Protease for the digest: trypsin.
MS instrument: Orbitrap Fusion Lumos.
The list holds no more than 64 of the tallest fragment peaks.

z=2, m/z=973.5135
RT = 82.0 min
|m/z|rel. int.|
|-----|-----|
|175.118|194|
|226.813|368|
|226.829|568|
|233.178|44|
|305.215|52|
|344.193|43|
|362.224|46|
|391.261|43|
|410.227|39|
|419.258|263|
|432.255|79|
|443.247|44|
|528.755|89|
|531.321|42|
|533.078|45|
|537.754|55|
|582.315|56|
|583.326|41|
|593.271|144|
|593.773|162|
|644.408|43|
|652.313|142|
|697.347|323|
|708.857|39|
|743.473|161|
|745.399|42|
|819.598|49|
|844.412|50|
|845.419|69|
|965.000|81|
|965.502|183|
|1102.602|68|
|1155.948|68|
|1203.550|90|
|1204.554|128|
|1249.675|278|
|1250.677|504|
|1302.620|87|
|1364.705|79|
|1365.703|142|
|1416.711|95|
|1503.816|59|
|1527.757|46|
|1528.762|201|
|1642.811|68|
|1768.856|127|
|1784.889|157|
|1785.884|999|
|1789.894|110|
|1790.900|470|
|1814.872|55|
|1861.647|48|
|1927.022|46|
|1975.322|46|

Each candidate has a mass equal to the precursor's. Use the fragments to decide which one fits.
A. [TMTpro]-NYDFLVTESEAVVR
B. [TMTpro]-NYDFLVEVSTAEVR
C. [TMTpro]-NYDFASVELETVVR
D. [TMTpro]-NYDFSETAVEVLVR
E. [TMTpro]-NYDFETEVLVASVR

Answer: E, [TMTpro]-NYDFETEVLVASVR. Series b and y, matched ions: 9 for A, 9 for B, 9 for C, 9 for D and 15 for E.

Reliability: 0.99
Identified fragments: 175.118 y1; 305.215 cleaved tag; 344.193 y3-NH3; 391.261 a1; 419.258 b1; 432.255 y4; 443.247 int TEVL; 531.321 y5; 582.315 b2; 644.408 y6; 697.347 b3; 743.473 y7; 844.412 b4; 965.000 prec-NH3(2+); 965.502 prec-NH3(2+) iso1; 1102.602 y10; 1203.550 b7; 1204.554 b7 iso1; 1249.675 y11; 1302.620 b8; 1364.705 y12; 1527.757 y13